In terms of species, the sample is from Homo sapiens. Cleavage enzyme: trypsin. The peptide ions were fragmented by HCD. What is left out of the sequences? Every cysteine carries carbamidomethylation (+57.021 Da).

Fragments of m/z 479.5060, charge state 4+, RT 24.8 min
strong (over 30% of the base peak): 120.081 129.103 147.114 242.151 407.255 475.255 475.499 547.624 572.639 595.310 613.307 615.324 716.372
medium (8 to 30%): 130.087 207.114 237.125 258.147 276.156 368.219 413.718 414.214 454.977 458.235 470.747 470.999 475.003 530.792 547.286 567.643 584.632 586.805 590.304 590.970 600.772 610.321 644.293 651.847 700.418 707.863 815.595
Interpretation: AQREQIEKERLEEEK (99%)
Modified residues: none | Elemental formula: C79H135N25O30 | Precursor mass error: +7.4 ppm | Share of listed intensity explained: 45% | Cleavages seen: 7 of 14 | Protein's organism: Homo sapiens | Measured neutral mass: 1913.995 Da
Assigned peaks:
| m/z | ion |
|---|---|
| 147.114 | y1 |
| 276.156 | y2 |
| 530.792 | y8^2+ |
| 595.310 | y9^2+ |
| 651.847 | y10^2+ |
| 572.639 | y13^3+ |
| 615.324 | y14^3+ |
| 613.307 | b5 |
| 547.286 | b13^3+ |
| 590.304 | b14^3+ |
| 129.103 | y1-H2O |
| 130.087 | y1-NH3 |
| 258.147 | y2-H2O |
| 475.003 | parent-H2O^4+ |
| 242.151 | int QI |
| 414.214 | int QRE |